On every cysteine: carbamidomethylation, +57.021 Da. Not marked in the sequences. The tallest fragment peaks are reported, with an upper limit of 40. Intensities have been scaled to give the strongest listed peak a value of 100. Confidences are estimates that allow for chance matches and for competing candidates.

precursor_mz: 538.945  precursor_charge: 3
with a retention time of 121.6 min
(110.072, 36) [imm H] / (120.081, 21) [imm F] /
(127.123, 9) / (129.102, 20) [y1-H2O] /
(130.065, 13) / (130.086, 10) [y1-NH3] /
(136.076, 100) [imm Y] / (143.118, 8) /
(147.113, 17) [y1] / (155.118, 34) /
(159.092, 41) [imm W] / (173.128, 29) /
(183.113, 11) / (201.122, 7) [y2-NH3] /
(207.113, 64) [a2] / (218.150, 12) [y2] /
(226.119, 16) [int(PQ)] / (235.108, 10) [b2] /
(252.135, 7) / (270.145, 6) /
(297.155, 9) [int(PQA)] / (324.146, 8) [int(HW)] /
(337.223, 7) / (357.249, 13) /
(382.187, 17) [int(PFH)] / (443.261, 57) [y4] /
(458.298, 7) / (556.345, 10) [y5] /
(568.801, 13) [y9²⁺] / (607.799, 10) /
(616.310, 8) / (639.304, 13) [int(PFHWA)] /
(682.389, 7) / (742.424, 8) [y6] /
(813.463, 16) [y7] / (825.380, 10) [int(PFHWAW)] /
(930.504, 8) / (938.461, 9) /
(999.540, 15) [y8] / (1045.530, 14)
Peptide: AYPFHWAWLPQAK
Match confidence: almost certain
Mods: none | Molecular formula: C82H107N19O16 | Monoisotopic mass: 1613.8143 Da | Matched intensity: 73% | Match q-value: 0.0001 | Protein match: Phosphatidylinositol 4-kinase type 2-beta (Pi4k2b, Q8CBQ5) | Taxon: Mus musculus | Observed mass: 1613.813 Da | Stretches of unproven order: A1-Y2, P3-F4, P10-Q11

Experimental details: The analysed material came from Mus musculus. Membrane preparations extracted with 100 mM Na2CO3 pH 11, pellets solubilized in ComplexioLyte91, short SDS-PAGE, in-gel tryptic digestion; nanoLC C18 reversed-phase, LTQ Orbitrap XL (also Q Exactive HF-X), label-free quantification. Experimental condition: genotype: wild type; material: intestine; extract: integral membrane fraction (carbonate-extracted); time: adult. The digestion used trypsin.